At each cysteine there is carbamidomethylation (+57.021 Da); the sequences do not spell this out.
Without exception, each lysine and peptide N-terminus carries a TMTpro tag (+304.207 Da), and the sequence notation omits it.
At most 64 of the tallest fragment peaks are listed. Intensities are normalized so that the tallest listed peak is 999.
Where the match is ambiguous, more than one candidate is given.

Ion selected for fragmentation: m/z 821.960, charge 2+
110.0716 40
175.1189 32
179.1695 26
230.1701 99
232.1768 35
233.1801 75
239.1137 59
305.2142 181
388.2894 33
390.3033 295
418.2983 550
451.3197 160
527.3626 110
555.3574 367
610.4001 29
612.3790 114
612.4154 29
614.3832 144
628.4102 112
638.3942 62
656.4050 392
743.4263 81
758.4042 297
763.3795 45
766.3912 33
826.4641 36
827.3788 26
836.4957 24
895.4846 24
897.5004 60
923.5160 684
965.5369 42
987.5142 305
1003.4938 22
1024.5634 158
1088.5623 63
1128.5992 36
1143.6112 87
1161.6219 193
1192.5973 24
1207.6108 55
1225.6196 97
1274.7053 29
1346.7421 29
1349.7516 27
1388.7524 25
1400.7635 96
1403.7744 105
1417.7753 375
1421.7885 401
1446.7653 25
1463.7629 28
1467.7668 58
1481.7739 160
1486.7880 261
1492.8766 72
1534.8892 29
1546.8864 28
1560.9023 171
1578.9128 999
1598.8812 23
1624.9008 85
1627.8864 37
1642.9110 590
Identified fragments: 923.5160 (y5-CH4SO) | 1642.9110 (precursor) | 418.2983 (b1) | 656.4050 (b3) | 555.3574 (b2) | 987.5142 (y5) | 390.3033 (a1) | 1161.6219 (y7-CH4SO) | 305.2142 (tag ion) | 451.3197 (y1) | 1024.5634 (y6-CH4SO) | 614.3832 (y2) | 628.4102 (a3) | 527.3626 (a2) | 1225.6196 (y7) | 743.4263 (y3) | 1088.5623 (y6) | 638.3942 (b3-H2O) | 1207.6108 (y7-H2O) | 965.5369 (b6-CH4SO) | 110.0716 (Imm-H) | 1128.5992 (b7-CH4SO) | 826.4641 (y4-CH4SO) | 1192.5973 (b7) | 836.4957 (b5-CH4SO)
Putative IDs:
  IHTPM[+15.9949]EYK, 0.99
Mods: oxidation on M5
Calculated mass: 1641.9046 Da
Share of listed intensity explained: 53%
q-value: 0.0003
Source protein: Isocitrate dehydrogenase [NAD] subunit beta, mitochondrial (LOC103060348, A0A9F3W1A5)
Position in protein: 45-52
Observed mass: 1641.905 Da
Order taken from the database: P4-M5

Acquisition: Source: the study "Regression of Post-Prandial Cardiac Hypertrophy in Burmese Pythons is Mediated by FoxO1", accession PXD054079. Sample organism: Python bivittatus. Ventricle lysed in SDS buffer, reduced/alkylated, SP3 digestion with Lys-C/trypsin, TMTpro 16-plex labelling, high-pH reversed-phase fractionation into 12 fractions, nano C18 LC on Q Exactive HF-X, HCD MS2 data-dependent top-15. Cleavage enzyme: trypsin. Spectra from Q Exactive HF-X. These are deconvoluted peaks, so an ion of higher charge, the precursor included, can appear at its 1+ m/z.